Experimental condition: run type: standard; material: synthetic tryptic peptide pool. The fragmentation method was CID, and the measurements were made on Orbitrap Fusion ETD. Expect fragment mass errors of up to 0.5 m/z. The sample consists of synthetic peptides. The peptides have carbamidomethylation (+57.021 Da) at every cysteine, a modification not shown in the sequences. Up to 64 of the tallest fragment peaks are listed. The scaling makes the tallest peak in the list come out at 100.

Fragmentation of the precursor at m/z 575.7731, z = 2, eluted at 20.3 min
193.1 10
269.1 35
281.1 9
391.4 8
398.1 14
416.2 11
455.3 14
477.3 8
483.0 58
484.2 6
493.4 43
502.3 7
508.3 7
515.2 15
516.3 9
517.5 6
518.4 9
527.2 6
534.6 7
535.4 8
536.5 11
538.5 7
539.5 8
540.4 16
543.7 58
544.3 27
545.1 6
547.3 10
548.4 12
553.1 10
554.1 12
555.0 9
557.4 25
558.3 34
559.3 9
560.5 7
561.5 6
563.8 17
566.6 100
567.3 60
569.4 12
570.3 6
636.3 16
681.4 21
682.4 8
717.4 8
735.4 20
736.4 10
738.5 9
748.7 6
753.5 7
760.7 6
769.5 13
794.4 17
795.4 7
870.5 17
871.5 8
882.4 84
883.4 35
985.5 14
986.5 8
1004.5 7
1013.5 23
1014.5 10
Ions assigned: 281.1 [y2], 508.3 [y4], 636.3 [y5], 735.4 [y6], 882.4 [y7], 1013.5 [y8], 269.1 [b2], 416.2 [b3], 515.2 [b4], 870.5 [b7], 985.5 [b8], 493.4 [b8++], 717.4 [y6-H2O], 398.1 [b3-H2O], 753.5 [b6-H2O], 566.6 [precursor-H2O++], 736.4 [y6 isotope], 871.5 [b7 isotope], 883.4 [y7 isotope], 986.5 [b8 isotope], 1014.5 [y8 isotope]
Peptide: HMFVKQVDM[Oxidation], firm, 99%
Modified residues: oxidation on M9; Formula: C50H79N13O14S2; Calculated monoisotopic mass: 1149.5311 Da; Precursor error: +0.5 ppm; Bonds covered: 7 of 8; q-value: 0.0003; Neutral mass: 1149.532 Da; Cleavage: one end was not made by the enzyme; Order not shown by the fragments: Q6-V7